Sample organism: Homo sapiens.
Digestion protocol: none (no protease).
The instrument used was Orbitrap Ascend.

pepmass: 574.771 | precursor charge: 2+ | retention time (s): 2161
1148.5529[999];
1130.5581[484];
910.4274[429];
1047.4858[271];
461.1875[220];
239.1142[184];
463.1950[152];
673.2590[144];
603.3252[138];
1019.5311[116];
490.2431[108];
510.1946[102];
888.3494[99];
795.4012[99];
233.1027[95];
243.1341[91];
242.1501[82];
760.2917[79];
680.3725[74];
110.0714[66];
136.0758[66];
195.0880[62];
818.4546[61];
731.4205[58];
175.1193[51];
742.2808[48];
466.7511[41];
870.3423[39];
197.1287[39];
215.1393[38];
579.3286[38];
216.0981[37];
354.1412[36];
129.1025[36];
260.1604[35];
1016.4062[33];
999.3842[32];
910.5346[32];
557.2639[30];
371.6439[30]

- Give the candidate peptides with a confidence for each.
  THDDTGARYL (confident, 99%)

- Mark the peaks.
  110.07 is Imm-H; 136.08 is Imm-Y; 239.11 is b2; 354.14 is b3; 579.33 is y5; 680.37 is y6; 795.40 is y7; 910.43 is y8; 1047.49 is y9

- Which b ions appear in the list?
  b2 and b3.

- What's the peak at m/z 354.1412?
  The peak at m/z 354.1412 is b3: the first 3 residues (THD), charge 1+.

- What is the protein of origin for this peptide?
  Presequence protease, mitochondrial (PITRM1, Q5JRX3), residues 68 to 77.

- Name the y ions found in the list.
  y5, y6, y7, y8 and y9.